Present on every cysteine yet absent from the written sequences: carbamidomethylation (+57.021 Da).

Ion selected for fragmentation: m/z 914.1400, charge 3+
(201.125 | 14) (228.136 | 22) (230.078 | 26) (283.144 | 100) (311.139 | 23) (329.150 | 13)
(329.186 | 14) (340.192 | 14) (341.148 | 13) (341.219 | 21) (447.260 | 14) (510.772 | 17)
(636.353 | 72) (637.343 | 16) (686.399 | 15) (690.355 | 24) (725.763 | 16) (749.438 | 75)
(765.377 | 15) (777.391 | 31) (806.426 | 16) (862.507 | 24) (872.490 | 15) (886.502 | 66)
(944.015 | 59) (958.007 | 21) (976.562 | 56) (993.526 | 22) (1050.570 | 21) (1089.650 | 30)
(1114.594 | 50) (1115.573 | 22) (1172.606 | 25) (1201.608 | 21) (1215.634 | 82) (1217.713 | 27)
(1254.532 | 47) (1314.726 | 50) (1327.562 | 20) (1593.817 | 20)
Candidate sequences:
1. FYSDQNVDSRDPVQLNLLYVQAR: probable, 90%
Modifications: none; Chemical formula: C121H186N34O39; Calculated monoisotopic mass: 2739.3616 Da; Mass error: +13.3 ppm; Cleavages seen: 12 of 22; Neutral mass: 2739.398 Da; Order not fixed by the main ion series: F1-Y2, S3-D4, N6-V7, S9-D11, P12-V13, Y19-R23
Assigned peaks: 228.14 is int. VQ, 283.14 is a2, 311.14 is b2, 329.15 is int. NVD, 341.22 is int. VQL, 636.35 is y5, 749.44 is y6, 862.51 is y7, 886.50 is y15++, 944.02 is y16++, 976.56 is y8, 1050.57 is y18++, 1089.65 is y9, 1114.59 is y19++, 1215.63 is y21++, 1217.71 is y10, 1327.56 is b11

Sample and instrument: The sample is from Homo sapiens. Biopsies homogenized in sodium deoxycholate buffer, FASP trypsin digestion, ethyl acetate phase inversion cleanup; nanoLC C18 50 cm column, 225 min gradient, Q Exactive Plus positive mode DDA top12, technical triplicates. Recorded for this sample: material: colon mucosa biopsy (sigmoid); clinical group: ulcerative colitis (non-inflamed tissue); method: nanoLC C18, Q Exactive Plus, positive DDA, label-free. Fragmentation was carried out by HCD.